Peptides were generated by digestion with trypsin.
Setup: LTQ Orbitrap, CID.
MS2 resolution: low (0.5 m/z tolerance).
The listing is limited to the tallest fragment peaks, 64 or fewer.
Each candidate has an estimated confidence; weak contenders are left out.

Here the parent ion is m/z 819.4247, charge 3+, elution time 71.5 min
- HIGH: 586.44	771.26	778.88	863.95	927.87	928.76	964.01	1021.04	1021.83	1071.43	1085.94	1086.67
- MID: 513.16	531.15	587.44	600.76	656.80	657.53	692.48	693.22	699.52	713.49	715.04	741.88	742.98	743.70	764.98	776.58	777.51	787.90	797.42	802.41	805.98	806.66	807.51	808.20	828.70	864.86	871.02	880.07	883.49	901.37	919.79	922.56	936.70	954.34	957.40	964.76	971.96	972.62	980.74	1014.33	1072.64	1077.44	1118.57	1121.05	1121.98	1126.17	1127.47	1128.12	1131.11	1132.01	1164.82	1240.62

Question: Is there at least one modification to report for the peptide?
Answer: None.

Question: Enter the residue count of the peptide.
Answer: Length: 26 residues.

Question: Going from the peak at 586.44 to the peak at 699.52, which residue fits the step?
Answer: The separation is 113.08, consistent with leucine or isoleucine (L/I) at residue mass 113.08.

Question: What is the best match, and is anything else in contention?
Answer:
* AGSAEDAEAVATALKGGEEIPTAIGK (near certain, 99%)

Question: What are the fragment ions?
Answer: 513.16 (b6-H2O), 531.15 (b6), 586.44 (y6), 656.80 (y13++), 692.48 (y14++), 693.22 (b15++), 699.52 (y7), 742.98 (y15++), 778.88 (y16++), 802.41 (b9), 863.95 (y18++), 901.37 (b10), 927.87 (y19++), 957.40 (y9), 964.01 (y20++), 1021.04 (y21++), 1071.43 (y11), 1085.94 (y22++), 1121.05 (y23++), 1164.82 (y24++)

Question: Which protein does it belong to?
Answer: ABC transporter substrate-binding protein (GFL91_20555, A0A8I2GVJ3, Rhizobium leguminosarum), residues 314 to 339.

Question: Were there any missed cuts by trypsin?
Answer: Cleavage did not occur after K15; the total is 1.

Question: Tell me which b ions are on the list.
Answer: b6, b9, b10 and b15.

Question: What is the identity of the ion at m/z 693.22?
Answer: Assignment for m/z 693.22: b15++, i.e. the first 15 residues (AGSAEDAEAVATALK), charge 2+.